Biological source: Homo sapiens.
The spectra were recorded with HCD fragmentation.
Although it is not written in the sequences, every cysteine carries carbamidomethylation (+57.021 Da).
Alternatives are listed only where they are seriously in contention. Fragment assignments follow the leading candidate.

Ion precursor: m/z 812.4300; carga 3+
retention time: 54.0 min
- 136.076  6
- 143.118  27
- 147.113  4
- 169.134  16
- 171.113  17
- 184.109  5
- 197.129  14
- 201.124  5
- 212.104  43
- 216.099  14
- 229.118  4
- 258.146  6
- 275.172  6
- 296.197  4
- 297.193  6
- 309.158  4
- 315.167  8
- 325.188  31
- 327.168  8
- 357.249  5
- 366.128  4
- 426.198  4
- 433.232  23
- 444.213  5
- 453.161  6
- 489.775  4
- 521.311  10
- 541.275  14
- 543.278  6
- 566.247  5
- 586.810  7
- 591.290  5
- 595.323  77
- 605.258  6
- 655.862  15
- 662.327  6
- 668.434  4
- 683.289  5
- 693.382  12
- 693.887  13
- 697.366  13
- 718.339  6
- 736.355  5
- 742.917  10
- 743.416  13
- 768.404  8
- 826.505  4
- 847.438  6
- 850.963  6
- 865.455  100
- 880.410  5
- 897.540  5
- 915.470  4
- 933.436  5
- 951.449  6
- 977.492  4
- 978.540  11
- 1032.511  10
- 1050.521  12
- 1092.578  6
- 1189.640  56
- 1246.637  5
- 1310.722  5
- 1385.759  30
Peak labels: 147.11: y1, 275.17: y3, 541.28: y5, 697.37: y7, 768.40: y8, 865.46: y9, 433.23: y9 2+, 978.54: y10, 489.78: y10 2+, 1092.58: y11, 1189.64: y12, 595.32: y12 2+, 1385.76: y14, 693.38: y14 2+, 742.92: y15 2+, 171.11: b2, 258.15: b3, 736.36: b7, 951.45: b9, 1050.52: b10, 1246.64: b12, 847.44: y9-H2O, 586.81: y12-NH3 2+, 327.17: b4-H2O, 605.26: b6-H2O, 718.34: b7-H2O, 933.44: b9-H2O, 1032.51: b10-H2O, 143.12: a2, 169.13: int. VP-CO, 184.11: int. PN-CO, 197.13: int. VP, 201.12: int. LS, 212.10: int. PN, 216.10: int. SQ, 229.12: int. DL, 296.20: int. VPV, 315.17: int. SQV, 325.19: int. QVP, 444.21: int. DLSQ, 453.16: int. SSYD, 521.31: int. PVPNL, 591.29: int. PAGVHE, 136.08: immonium Y, 693.89: y14 2+ isotope, 743.42: y15 2+ isotope
Sequences that fit:
1. GLSSYDLSQVPVPNLPAGVHEAGK - 99%
Elemental formula: C108H171N29O35
Theoretical neutral mass: 2434.2492 Da
Mass error: +7.8 ppm
Explained intensity: 88%
Backbone bonds with an ion: 14 of 23
Protein's organism: Homo sapiens